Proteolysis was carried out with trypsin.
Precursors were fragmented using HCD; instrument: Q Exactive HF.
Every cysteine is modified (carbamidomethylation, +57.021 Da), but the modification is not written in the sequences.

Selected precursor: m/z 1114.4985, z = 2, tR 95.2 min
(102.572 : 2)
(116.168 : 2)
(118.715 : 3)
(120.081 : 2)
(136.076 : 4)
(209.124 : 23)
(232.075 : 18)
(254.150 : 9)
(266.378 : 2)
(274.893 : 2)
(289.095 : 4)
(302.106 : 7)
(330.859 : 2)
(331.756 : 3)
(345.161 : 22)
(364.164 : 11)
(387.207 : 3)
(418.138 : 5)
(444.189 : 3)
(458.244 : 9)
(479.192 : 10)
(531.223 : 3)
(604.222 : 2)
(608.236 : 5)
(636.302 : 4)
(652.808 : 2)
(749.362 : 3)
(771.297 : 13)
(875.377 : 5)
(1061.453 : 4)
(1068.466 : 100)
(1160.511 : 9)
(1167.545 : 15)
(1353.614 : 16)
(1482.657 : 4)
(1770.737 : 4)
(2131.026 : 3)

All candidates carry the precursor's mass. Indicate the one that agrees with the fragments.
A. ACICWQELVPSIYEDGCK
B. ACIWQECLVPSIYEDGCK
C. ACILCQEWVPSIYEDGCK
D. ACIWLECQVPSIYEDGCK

C, ACILCQEWVPSIYEDGCK. b and y ions with a match: 10 for A, 10 for B, 15 for C and 10 for D.

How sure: 0.99
What each peak is: 364.164 -> y3, 479.192 -> y4, 608.236 -> y5, 771.297 -> y6, 1068.466 -> y9, 1167.545 -> y10, 1353.614 -> y11, 1482.657 -> y12, 1770.737 -> y14, 232.075 -> b2, 345.161 -> b3, 458.244 -> b4, 875.377 -> b7, 1061.453 -> b8, 1160.511 -> b9, 289.095 -> internal CQ, 387.207 -> internal CIL, 418.138 -> internal CQE, 444.189 -> internal QEW, 531.223 -> internal LCQE, 604.222 -> internal CQEW, 136.076 -> immonium Y